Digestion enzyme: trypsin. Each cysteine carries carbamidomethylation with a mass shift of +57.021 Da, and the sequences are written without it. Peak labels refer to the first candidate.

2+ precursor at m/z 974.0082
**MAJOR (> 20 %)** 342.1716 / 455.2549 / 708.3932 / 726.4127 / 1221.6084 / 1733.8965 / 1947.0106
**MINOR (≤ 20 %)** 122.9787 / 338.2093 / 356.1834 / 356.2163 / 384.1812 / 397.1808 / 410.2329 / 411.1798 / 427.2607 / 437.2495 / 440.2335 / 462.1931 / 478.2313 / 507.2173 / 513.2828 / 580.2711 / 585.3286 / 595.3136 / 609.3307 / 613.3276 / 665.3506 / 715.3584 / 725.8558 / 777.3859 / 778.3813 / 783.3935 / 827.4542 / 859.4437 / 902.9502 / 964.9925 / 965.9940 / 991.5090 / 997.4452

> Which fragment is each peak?
  478.2313 y4
  777.3859 y7
  991.5090 y9
  1221.6084 y11
  1733.8965 y16
  342.1716 b3
  455.2549 b4
  613.3276 b6
  726.4127 b7
  827.4542 b8
  437.2495 b4-H2O
  595.3136 b6-H2O
  708.3932 b7-H2O
  964.9925 parent-H2O++
  1947.0106 parent

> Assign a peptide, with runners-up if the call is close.
VNQIGTITETLDAIEMAK (confidence 0.99)